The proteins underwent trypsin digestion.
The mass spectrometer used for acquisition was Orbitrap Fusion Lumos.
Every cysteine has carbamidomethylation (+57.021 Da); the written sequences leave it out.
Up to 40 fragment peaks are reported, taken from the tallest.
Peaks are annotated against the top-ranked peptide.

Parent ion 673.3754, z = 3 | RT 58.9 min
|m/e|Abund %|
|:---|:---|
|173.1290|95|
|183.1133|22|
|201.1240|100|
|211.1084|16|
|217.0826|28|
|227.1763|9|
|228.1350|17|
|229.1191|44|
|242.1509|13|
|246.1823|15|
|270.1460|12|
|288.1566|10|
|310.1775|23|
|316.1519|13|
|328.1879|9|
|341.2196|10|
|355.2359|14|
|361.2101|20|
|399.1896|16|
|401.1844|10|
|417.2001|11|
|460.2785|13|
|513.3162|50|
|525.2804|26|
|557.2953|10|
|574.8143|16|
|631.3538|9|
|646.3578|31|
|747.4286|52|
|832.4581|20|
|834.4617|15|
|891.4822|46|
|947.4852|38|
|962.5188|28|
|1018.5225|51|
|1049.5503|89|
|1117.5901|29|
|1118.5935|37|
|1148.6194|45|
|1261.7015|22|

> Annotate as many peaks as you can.
201.1240 (b2); 173.1290 (a2); 1049.5503 (y11); 747.4286 (y7); 513.3162 (y5); 891.4822 (y9); 1148.6194 (y12); 962.5188 (y10); 217.0826 (internal-SE); 525.2804 (y11 2+); 183.1133 (b2-H2O); 1261.7015 (y13); 228.1350 (internal-VQ); 574.8143 (y12 2+); 399.1896 (b4-H2O); 834.4617 (y8); 355.2359 (internal-QLL); 316.1519 (internal-SEV); 242.1509 (internal-QL); 270.1460 (b3-H2O); 417.2001 (b4); 341.2196 (internal-VQL); 288.1566 (b3); 227.1763 (internal-LL); 631.3538 (y13 2+)

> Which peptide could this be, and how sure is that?
SISEVQLLVSAGSPHPAVAR (confidence 0.99)
Probable second peptide in the scan: EVVADSVWVDVK (2+), giving 229.1191 (b2); 246.1823 (y2); 328.1879 (b3); 361.2101 (y3); 460.2785 (y4); 646.3578 (y5); 832.4581 (y7); 947.4852 (y8); 1018.5225 (y9); 1117.5901 (y10)